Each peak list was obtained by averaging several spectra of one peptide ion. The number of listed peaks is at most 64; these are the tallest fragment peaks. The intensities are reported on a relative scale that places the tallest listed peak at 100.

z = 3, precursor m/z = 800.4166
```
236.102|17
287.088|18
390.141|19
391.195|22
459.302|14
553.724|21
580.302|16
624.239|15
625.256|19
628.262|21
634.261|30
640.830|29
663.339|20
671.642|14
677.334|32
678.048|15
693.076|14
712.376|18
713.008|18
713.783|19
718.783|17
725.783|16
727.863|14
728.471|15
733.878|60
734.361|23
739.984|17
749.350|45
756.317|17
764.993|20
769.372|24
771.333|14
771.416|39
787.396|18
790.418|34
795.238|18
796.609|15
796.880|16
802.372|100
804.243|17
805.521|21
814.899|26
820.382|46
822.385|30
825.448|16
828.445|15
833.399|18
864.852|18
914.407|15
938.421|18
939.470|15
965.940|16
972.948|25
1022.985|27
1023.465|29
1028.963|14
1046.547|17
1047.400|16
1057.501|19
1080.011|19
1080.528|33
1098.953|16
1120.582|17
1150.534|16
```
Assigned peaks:
* 749.350 = y6
* 820.382 = y7 +A
* 1046.547 = y9 +LI
* 640.830 = y11²⁺ +PH
* 814.899 = y14²⁺ +GYQ
* 1022.985 = y18²⁺
* 771.416 = b7
* 828.445 = b8 +G
* 677.334 = b12²⁺
* 733.878 = b13²⁺ +L
* 790.418 = b14²⁺ +I
* 802.372 = y7-H2O
Top hit: KLITEADGYQPHLIAPEQGYR [good]
Stretches of unproven order: K1-I3, T4-D7, Y9-Q10, P11-H12, P16-R21

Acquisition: The sample was prepared from Zea mays. Note that fragmentation was by CID.